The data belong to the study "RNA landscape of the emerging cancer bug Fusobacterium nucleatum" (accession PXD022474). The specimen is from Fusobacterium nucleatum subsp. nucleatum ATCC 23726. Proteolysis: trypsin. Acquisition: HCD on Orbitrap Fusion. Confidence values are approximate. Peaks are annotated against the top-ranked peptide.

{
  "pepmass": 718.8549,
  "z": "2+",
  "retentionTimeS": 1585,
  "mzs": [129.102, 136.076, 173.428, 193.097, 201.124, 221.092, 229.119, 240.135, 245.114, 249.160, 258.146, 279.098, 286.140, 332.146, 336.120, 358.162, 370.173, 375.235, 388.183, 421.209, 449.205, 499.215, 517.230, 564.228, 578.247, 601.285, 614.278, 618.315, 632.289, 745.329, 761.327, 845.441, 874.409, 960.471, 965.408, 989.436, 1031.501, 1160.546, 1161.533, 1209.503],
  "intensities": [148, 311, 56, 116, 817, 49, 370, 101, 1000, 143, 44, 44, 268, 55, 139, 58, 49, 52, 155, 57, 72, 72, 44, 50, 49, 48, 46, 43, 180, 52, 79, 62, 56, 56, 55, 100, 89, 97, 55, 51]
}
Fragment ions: 375.235: y3 +SIR | 618.315: y5 +QD | 845.441: y7 +NL | 960.471: y8 +D | 1031.501: y9 +A | 1160.546: y10 +E | 601.285: y5-17 | 388.183: b3-18 | 249.160: a2 | 136.076: immonium Y
Best hit: LYEADNLQDSIR (confidence 99%)
Modifications: none | Chemical formula: C61H97N17O23 | Calculated monoisotopic mass: 1435.6943 Da | Observed mass: 1435.695 Da